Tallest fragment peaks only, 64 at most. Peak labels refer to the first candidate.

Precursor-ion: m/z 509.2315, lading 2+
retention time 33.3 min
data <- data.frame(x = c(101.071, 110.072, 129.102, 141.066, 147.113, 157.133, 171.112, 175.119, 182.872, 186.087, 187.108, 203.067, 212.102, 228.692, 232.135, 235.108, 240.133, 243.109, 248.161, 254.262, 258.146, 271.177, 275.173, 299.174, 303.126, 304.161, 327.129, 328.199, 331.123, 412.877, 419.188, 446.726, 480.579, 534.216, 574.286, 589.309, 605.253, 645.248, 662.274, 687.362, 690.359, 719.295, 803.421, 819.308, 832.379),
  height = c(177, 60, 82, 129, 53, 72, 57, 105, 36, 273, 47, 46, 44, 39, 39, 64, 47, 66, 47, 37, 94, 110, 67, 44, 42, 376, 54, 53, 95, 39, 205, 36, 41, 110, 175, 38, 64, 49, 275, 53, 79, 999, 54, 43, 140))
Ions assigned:
- y7, 719.295
- y2, 304.161
- y6, 662.274
- b3, 186.087
- y3, 419.188
- y8, 832.379
- y4, 534.216
- a4, 271.177
- y1, 175.119
- y5, 605.253
- LG internal, 171.112
- y6-NH3, 645.248
- b4, 299.174
- y5^2, 303.126
Call: GGALGGAN[+0.9840]DER - secure
Chemical formula: C39H64N14O18
Precursor mass error: -3.8 ppm
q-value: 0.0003
Source protein: Mitochondrial inner membrane m-AAA protease component YTA10 (AFG3, P39925)
Position in protein: 399-409
Protein's organism: Saccharomyces cerevisiae
Measured neutral mass: 1016.448 Da
Order not fixed by the main ion series: G1-A3

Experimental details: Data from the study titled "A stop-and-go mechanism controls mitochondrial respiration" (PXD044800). The specimen is from Saccharomyces cerevisiae. Sample conditions: material: mitochondria. Digestion protease: trypsin. Data acquired on Orbitrap Exploris 480.